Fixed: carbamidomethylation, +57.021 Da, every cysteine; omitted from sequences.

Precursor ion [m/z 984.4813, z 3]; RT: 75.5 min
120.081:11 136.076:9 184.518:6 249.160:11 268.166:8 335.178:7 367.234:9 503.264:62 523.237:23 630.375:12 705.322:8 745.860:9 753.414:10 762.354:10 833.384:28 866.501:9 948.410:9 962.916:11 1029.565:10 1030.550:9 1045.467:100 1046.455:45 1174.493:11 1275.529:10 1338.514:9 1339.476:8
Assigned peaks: 335.178 y3+ +GMK | 503.264 y5+ +PA | 705.322 y7+ +SD | 762.354 y8+ +G | 833.384 y9+ +A | 948.410 y10+ +D | 1045.467 y11+ +P | 523.237 y11++ | 1174.493 y12+ +E | 1275.529 y13+ +T | 1029.565 b10+ | 249.160 a2+ | 268.166 internal LPG | 367.234 internal PGLV | 120.081 Imm-F | 136.076 Imm-Y
Sequence: YLPGLVSGELIGCFGLTEPDAGSDPAGMK - 0.90
Formula: C130H203N31O43S2 | Calculated mass: 2950.4092 Da | Share of listed intensity explained: 72% | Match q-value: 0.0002 | Observed mass: 2950.422 Da

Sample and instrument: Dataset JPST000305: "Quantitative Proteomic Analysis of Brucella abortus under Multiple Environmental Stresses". Organism of origin: Brucella abortus. Sample conditions: strain: 104-M; material: cells. Proteins were digested with trypsin. Instrument | Q Exactive.